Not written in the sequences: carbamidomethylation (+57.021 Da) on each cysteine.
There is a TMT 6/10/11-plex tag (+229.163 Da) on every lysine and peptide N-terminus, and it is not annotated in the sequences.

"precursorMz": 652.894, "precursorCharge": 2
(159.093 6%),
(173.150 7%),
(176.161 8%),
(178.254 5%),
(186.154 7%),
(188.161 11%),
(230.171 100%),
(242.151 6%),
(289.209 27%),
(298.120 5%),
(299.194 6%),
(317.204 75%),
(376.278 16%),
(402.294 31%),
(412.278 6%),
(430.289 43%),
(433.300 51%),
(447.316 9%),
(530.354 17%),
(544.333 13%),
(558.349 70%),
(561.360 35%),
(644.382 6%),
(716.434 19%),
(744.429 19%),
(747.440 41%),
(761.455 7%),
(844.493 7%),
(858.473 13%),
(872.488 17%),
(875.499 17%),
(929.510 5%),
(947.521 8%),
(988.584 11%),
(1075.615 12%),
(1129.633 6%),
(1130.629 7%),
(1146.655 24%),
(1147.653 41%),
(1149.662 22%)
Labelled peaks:
- 376.278: y(1)
- 433.300: y(2)
- 561.360: y(3)
- 747.440: y(4)
- 875.499: y(5)
- 988.584: y(6)
- 317.204: b(1)
- 430.289: b(2)
- 558.349: b(3)
- 744.429: b(4)
- 872.488: b(5)
- 929.510: b(6)
- 544.333: y(3)-NH3
- 858.473: y(5)-NH3
- 412.278: b(2)-H2O
- 289.209: a(1)
- 402.294: a(2)
- 530.354: a(3)
- 716.434: a(4)
- 844.493: a(5)
- 644.382: prec-NH3(2+)
- 242.151: int(IQ)
- 159.093: imm W
- 230.171: intact tag
Possible peptides: {"SIQWQGK": "99%"}
Molecular formula: C54[13C]8H99N13[15N]2O15
Explained intensity: 78%
Residues the ladder does not order: none

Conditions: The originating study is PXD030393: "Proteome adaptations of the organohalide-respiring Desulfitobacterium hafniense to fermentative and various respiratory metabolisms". Sample origin: Desulfitobacterium hafniense DCB-2. Sample conditions: strain: DCB-2; material: cells; extract: OFF-Gel peptide fraction; fraction: 12. The peptides come from proteins digested with trypsin. MS/MS on Orbitrap Fusion Lumos, fragmentation by HCD.